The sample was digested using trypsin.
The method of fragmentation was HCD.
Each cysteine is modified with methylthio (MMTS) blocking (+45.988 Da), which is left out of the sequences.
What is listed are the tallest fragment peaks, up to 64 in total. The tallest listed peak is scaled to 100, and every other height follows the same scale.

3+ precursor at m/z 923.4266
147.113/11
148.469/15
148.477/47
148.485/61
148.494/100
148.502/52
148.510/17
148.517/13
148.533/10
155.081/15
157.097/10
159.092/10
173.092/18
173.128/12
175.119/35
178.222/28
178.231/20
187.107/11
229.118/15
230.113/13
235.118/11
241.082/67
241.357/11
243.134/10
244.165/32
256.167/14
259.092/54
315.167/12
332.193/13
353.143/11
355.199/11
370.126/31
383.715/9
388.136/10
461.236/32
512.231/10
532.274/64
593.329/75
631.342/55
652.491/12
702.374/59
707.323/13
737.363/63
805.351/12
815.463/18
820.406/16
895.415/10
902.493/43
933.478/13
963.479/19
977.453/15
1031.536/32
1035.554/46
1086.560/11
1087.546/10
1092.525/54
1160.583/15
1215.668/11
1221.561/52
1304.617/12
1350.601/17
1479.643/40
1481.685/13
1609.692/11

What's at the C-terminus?
K (lysine).

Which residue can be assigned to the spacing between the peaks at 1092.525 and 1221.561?
The residue matching the gap of 129.036 is glutamate (E), residue mass 129.043.

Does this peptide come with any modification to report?
Nope.

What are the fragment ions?
y1 (147.113), y2-NH3 (187.107), y3-NH3 (315.167), y3 (332.193), internal LPGS (355.199), internal EEE-H2O (370.126), internal EEE (388.136), y4 (461.236), y5 (532.274), b6 (593.329), y6 (631.342), y7 (702.374), y8 (815.463), y9 (902.493), b10 (963.479), y10 (1031.536), b11 (1092.525), y11 (1160.583), b12 (1221.561), b13 (1350.601), b14 (1479.643)

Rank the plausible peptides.
VPGPELPGSEEEEEEEESLAVAEQGK
Confidence: 98%
Other contenders: none close

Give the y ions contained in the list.
y1, y3, y4, y5, y6, y7, y8, y9, y10 and y11.

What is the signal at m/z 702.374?
The peak at m/z 702.374 is assigned to y7, which represents the last 7 residues (AVAEQGK), charge 1+.

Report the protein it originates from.
Pleckstrin homology domain-containing family G member 3 (Plekhg3, Q4VAC9), residues 563 to 588.

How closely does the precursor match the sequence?
Against the calculated m/z of 923.4259, the error is +0.7 ppm.